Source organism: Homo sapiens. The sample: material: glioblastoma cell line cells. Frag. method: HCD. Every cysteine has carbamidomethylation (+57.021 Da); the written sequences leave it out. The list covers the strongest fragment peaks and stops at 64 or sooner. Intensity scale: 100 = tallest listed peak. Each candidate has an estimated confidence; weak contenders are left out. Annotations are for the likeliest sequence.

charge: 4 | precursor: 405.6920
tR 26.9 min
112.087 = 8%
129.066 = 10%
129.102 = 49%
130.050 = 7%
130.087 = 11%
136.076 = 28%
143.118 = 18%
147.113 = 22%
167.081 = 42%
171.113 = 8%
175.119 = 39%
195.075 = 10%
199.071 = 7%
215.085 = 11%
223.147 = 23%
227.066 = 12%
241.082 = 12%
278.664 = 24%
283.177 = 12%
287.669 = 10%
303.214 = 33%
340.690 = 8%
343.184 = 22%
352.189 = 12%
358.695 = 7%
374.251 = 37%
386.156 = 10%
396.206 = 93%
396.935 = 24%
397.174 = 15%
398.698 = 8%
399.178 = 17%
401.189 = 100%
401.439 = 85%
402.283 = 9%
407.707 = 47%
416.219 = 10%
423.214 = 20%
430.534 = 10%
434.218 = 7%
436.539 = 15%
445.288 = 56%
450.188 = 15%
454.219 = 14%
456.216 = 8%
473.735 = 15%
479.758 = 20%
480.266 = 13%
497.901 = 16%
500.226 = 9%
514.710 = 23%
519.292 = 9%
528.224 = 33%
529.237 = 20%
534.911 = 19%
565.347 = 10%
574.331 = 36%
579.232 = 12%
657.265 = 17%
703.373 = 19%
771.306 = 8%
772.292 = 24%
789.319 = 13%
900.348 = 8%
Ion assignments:
mz,ion
175.12,y1
303.21,y2
374.25,y3
445.29,y4
223.15,y4++
574.33,y5
287.67,y5++
703.37,y6
352.19,y6++
416.22,y7++
473.74,y8++
454.22,y11+++
497.90,y12+++
789.32,b6
278.66,y5-H2O++
343.18,y6-H2O++
407.71,y7-NH3++
399.18,b3-NH3
528.22,b4-NH3
657.27,b5-NH3
771.31,b6-H2O
772.29,b6-NH3
386.16,b6-H2O++
900.35,b7-NH3
450.19,b7-H2O++
514.71,b8-H2O++
579.23,b9-H2O++
401.19,p-H2O++++
401.44,p-NH3++++
112.09,R-NH3 immonium
Top candidate: QMREEDQEEAAKR 99%
Formula: C63H106N22O26S | Calculated mass: 1618.7369 Da | Mass error: +1.2 ppm | Intensity explained: 57% | Bonds covered: 10 of 12 | Protein: Ribosome biogenesis regulatory protein homolog (RRS1, Q15050) | Organism: Homo sapiens | Neutral mass: 1618.739 Da